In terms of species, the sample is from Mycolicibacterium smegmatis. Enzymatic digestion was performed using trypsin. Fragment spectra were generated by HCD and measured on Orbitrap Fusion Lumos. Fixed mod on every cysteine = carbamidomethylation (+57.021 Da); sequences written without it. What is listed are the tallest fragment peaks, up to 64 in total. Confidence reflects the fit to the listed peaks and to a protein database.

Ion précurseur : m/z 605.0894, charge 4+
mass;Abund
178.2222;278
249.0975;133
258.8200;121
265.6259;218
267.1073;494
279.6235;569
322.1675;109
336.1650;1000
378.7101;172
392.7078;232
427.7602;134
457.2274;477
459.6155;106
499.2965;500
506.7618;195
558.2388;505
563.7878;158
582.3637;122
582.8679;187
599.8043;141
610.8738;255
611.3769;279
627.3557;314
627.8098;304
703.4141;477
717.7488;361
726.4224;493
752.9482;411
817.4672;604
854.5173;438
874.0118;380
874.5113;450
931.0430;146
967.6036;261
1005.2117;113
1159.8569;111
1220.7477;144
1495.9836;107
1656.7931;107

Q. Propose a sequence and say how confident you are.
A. HEPGHLIEVNAGPVLKVQPNLR
Estimated confidence: 99%

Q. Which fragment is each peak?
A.
- 499.30: y4
- 627.36: y5
- 726.42: y6
- 854.52: y7
- 427.76: y7^2+
- 967.60: y8
- 582.36: y10^2+
- 1220.75: y11
- 610.87: y11^2+
- 703.41: y13^2+
- 752.95: y14^2+
- 817.47: y15^2+
- 874.01: y16^2+
- 717.75: y20^3+
- 267.11: b2
- 558.24: b5
- 279.62: b5^2+
- 336.17: b6^2+
- 392.71: b7^2+
- 457.23: b8^2+
- 506.76: b9^2+
- 563.79: b10^2+
- 627.81: b12^2+
- 249.10: b2-H2O
- 611.38: y11^2+ iso1
- 874.51: y16^2+ iso1

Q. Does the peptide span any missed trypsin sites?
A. 1, located after K16.

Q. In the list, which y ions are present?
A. y4, y5, y6, y7, y8, y10, y11, y13, y14, y15, y16 and y20.

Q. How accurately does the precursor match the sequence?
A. The error is -2.2 ppm relative to the theoretical m/z of 605.0908.

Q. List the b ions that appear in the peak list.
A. b2, b5, b6, b7, b8, b9, b10 and b12.